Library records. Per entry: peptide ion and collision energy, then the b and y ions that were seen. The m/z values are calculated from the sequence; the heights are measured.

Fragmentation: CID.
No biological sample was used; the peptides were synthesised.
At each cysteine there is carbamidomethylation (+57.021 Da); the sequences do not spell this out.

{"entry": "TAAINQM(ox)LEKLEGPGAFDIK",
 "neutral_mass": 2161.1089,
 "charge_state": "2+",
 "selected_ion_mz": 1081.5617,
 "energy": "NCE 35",
 "mzs": [804.425, 1358.698, 1046.552, 933.468, 1902.927, 747.404, 1174.647, 1416.773, 1415.720, 903.459, 995.519, 1229.656, 1303.689, 951.967, 960.001, 522.292, 988.477, 859.434, 820.919, 1116.572, 1640.831, 1805.910, 650.351, 846.437, 1008.509, 1563.809, 1787.900, 593.329, 746.350, 375.224, 599.315, 523.779, 615.332, 894.453, 357.213, 471.256, 652.348, 782.408, 785.401, 1031.038, 1691.867, 558.790, 679.853, 708.890, 1569.794],
 "intensities": [100, 67, 40, 33, 31, 28, 27, 27, 23, 22, 20, 20, 14, 13, 13, 11, 11, 9, 8, 8, 7, 7, 6, 6, 6, 6, 6, 5, 5, 4, 4, 3, 3, 3, 2, 2, 2, 2, 2, 2, 2, 1, 1, 1, 1],
 "annotation": ["y8+", "b12+", "y10+", "y9+", "b18+", "y7+", "y11+", "y13+", "b13+", "y16++", "y18++", "b11+", "y12+", "b18++", "y17++", "y4+", "b9+", "b8+", "b16++", "b10+", "b16+", "y16+", "y6+", "y15++", "b19++", "y14+", "b17+", "y5+", "b7+", "y3+", "b6+", "y10++", "b11++", "b17++", "b4+", "b5+", "y12++", "y14++", "b15++", "y19++", "y15+", "b10++", "b12++", "y13++", "b15+"]}

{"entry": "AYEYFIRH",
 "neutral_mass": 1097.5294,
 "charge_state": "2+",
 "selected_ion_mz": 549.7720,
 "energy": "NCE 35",
 "mzs": [735.394, 943.467, 572.330, 864.436, 514.253, 425.262, 432.722, 235.108, 312.178, 527.214, 364.150, 674.282, 787.366, 368.200, 472.237, 156.077, 286.669],
 "intensities": [100, 75, 69, 69, 39, 38, 38, 37, 28, 22, 21, 12, 8, 6, 6, 5, 1],
 "annotation": ["y5+", "b7+", "y4+", "y6+", "y7++", "y3+", "y6++", "b2+", "y2+", "b4+", "b3+", "b5+", "b6+", "y5++", "b7++", "y1+", "y4++"]}

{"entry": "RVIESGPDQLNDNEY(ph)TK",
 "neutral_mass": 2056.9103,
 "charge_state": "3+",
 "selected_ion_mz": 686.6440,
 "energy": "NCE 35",
 "mzs": [548.293, 963.346, 491.751, 538.718, 849.303, 605.315, 642.357, 482.176, 982.495, 498.303, 662.828, 369.261, 491.190, 585.336, 734.276, 784.371, 854.437, 602.748, 620.233, 1076.430, 1095.579, 708.788, 719.850, 956.410, 370.208, 427.722, 737.298, 780.814, 248.160, 845.336, 905.886, 660.261, 901.878, 256.177, 425.155, 249.655, 1209.622],
 "intensities": [100, 70, 43, 39, 35, 33, 33, 32, 28, 26, 22, 21, 21, 20, 19, 16, 15, 12, 12, 11, 11, 10, 10, 10, 8, 8, 8, 8, 7, 7, 7, 5, 3, 2, 2, 1, 1],
 "annotation": ["b10++", "y7+", "b9++", "y8++", "y6+", "b11++", "b6+", "y7++", "b9+", "b4+", "b12++", "b3+", "y3+", "b5+", "y5+", "b14++", "b8+", "y9++", "y4+", "y8+", "b10+", "y11++", "b13++", "b16++", "b7++", "b8++", "y12++", "y13++", "y2+", "y14++", "b15++", "y10++", "y15++", "b2+", "y6++", "b4++", "b11+"]}

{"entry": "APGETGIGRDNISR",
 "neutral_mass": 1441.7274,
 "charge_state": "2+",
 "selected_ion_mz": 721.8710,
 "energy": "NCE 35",
 "mzs": [544.794, 489.278, 637.826, 954.464, 686.352, 626.314, 494.270, 604.305, 534.757, 262.151, 420.222, 591.299, 1181.591, 1268.623, 226.119, 375.235, 609.315, 987.533, 409.217, 477.736, 1088.581],
 "intensities": [100, 98, 98, 75, 43, 38, 15, 15, 12, 8, 8, 8, 8, 8, 5, 5, 5, 5, 2, 2, 2],
 "annotation": ["y10++", "y4+", "y12++", "b10+", "y13++", "b7+", "y9++", "y5+", "b11++", "y2+", "b9++", "b12++", "b12+", "b13+", "b3+", "y3+", "y11++", "y9+", "y7++", "b10++", "y10+"]}

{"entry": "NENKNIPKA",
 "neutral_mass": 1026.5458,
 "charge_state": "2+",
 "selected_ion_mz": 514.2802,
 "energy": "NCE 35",
 "mzs": [713.358, 315.203, 784.468, 392.737, 469.756, 244.093, 218.150, 457.259, 542.330, 670.425, 810.410, 428.287, 600.274, 358.136, 486.231, 405.709, 243.619, 357.182],
 "intensities": [100, 92, 30, 21, 19, 17, 11, 10, 10, 9, 9, 8, 7, 5, 5, 3, 2, 2],
 "annotation": ["b6+", "y3+", "y7+", "y7++", "b8++", "b2+", "y2+", "y8++", "y5+", "y6+", "b7+", "y4+", "b5+", "b3+", "b4+", "b7++", "b4++", "b6++"]}

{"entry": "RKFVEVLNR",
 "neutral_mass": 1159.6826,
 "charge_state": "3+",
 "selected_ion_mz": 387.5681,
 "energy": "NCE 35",
 "mzs": [402.246, 501.314, 289.162, 630.357, 380.229, 502.798, 531.340, 330.695, 266.174, 660.383, 175.119, 285.203, 201.627, 251.161, 432.272, 436.771, 365.216, 216.640, 315.682, 493.793, 759.451, 729.425, 876.494],
 "intensities": [100, 78, 38, 32, 30, 20, 20, 19, 18, 14, 13, 12, 8, 8, 8, 6, 4, 3, 3, 2, 2, 1, 1],
 "annotation": ["y3+", "y4+", "y2+", "y5+", "b6++", "y8++", "b4+", "b5++", "b4++", "b5+", "y1+", "b2+", "y3++", "y4++", "b3+", "b7++", "y6++", "b3++", "y5++", "b8++", "b6+", "y6+", "y7+"]}

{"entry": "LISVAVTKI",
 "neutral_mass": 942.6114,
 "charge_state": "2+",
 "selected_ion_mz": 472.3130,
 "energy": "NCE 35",
 "mzs": [406.766, 717.451, 812.524, 227.175, 583.381, 531.350, 684.429, 460.313, 361.245, 484.313, 630.419, 260.197, 413.276, 230.660, 314.207, 359.229, 415.771, 830.535],
 "intensities": [100, 68, 49, 24, 20, 11, 11, 7, 5, 5, 5, 4, 4, 3, 3, 3, 1, 1],
 "annotation": ["b8++", "y7+", "b8+", "b2+", "b6+", "y5+", "b7+", "y4+", "y3+", "b5+", "y6+", "y2+", "b4+", "y4++", "b3+", "y7++", "y8++", "y8+"]}

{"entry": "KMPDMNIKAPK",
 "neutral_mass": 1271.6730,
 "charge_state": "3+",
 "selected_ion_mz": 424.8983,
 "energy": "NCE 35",
 "mzs": [507.276, 572.796, 401.236, 415.699, 472.222, 515.265, 563.791, 260.143, 443.298, 244.166, 315.203, 458.750, 556.382, 130.575, 147.113, 801.465, 670.425, 717.306],
 "intensities": [100, 79, 34, 10, 9, 9, 9, 7, 7, 6, 6, 6, 4, 3, 3, 3, 1, 1],
 "annotation": ["y9++", "y10++", "y7++", "b7++", "b4+", "b9++", "b10++", "b2+", "y4+", "y2+", "y3+", "y8++", "y5+", "b2++", "y1+", "y7+", "y6+", "b6+"]}

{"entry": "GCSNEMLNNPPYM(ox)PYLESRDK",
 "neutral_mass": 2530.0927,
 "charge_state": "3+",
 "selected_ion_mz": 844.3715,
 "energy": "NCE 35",
 "mzs": [756.364, 1157.528, 813.385, 870.406, 926.949, 992.469, 504.261, 707.837, 1056.990, 1020.387, 747.400, 1114.012, 505.273, 577.779, 634.315, 792.302, 679.217, 1007.516, 374.203, 548.177, 659.311, 906.344, 1117.440, 1377.556, 1524.592, 1193.001],
 "intensities": [100, 39, 28, 24, 24, 23, 15, 14, 10, 9, 7, 6, 4, 4, 4, 4, 3, 3, 2, 2, 2, 2, 2, 2, 2, 1],
 "annotation": ["y12++", "y19++", "y13++", "y14++", "y15++", "y16++", "y8++", "y11++", "y17++", "b9+", "y6+", "y18++", "y4+", "y9++", "y5+", "b7+", "b6+", "y8+", "y6++", "b5+", "y10++", "b8+", "b10+", "b12+", "b13+", "b20++"]}

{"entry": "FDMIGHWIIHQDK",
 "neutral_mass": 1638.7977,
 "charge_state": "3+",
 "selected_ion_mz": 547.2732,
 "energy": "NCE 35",
 "mzs": [689.358, 746.872, 567.296, 623.838, 263.103, 689.840, 394.143, 527.257, 640.341, 747.353, 470.256, 538.785, 390.198, 500.739, 507.227, 753.425, 939.505, 264.132, 625.811, 701.308, 1000.471],
 "intensities": [100, 38, 31, 30, 11, 9, 6, 5, 5, 5, 4, 3, 2, 2, 2, 2, 2, 1, 1, 1, 1],
 "annotation": ["y11++", "y12++", "y9++", "y10++", "b2+", "b11++", "b3+", "y4+", "y5+", "b12++", "y7++", "y8++", "y3+", "b8++", "b4+", "y6+", "y7+", "y4++", "b10++", "b6+", "b8+"]}

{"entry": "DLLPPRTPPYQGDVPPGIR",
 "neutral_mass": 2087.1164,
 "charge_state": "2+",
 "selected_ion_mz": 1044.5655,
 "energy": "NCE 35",
 "mzs": [987.562, 638.398, 1450.733, 639.846, 873.968, 539.330, 1295.674, 1335.706, 1549.801, 1396.722, 793.457, 930.510, 648.341, 442.277, 692.409, 938.505, 1914.012, 753.425, 776.915, 810.447, 1198.621, 1278.684],
 "intensities": [100, 94, 69, 36, 21, 15, 13, 11, 9, 6, 5, 5, 4, 3, 3, 2, 2, 1, 1, 1, 1, 1],
 "annotation": ["b9+", "y6+", "b13+", "b11++", "y16++", "y5+", "y12+", "b12+", "b14+", "y13+", "b7+", "y17++", "y12++", "y4+", "b6+", "y9+", "b18+", "y7+", "y14++", "y8+", "y11+", "b11+"]}

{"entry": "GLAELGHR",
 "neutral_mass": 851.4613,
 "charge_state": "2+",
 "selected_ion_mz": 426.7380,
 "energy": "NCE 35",
 "mzs": [341.685, 369.199, 682.363, 482.283, 611.326, 171.113, 242.150, 371.193, 312.178, 175.119, 484.277, 678.357, 398.227, 306.167, 541.298],
 "intensities": [100, 90, 68, 66, 44, 26, 24, 21, 16, 11, 11, 10, 9, 6, 2],
 "annotation": ["y6++", "y3+", "y6+", "y4+", "y5+", "b2+", "b3+", "b4+", "y2+", "y1+", "b5+", "b7+", "y7++", "y5++", "b6+"]}

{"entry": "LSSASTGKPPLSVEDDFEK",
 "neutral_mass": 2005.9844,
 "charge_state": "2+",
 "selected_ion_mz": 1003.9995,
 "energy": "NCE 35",
 "mzs": [1275.610, 732.389, 968.421, 538.251, 903.941, 1178.558, 1460.727, 423.224, 782.320, 1469.748, 653.278, 881.389, 947.457, 1584.775, 829.441, 860.425, 1039.578, 1081.505, 1225.679, 1354.721, 1403.705, 1561.774, 604.294, 638.309, 781.391, 824.907, 1731.844, 1860.886, 446.225, 547.272, 1126.610, 1648.807],
 "intensities": [100, 10, 9, 6, 6, 6, 6, 5, 5, 5, 4, 4, 4, 4, 3, 3, 3, 3, 3, 3, 3, 3, 2, 2, 2, 2, 2, 2, 1, 1, 1, 1],
 "annotation": ["y11+", "b8+", "y8+", "y4+", "y17++", "y10+", "y13+", "y3+", "y6+", "b15+", "y5+", "y7+", "y18++", "b16+", "b9+", "y16++", "b11+", "y9+", "b13+", "b14+", "y12+", "y14+", "b7+", "y11++", "y14++", "y15++", "b17+", "b18+", "b5+", "b6+", "b12+", "y15+"]}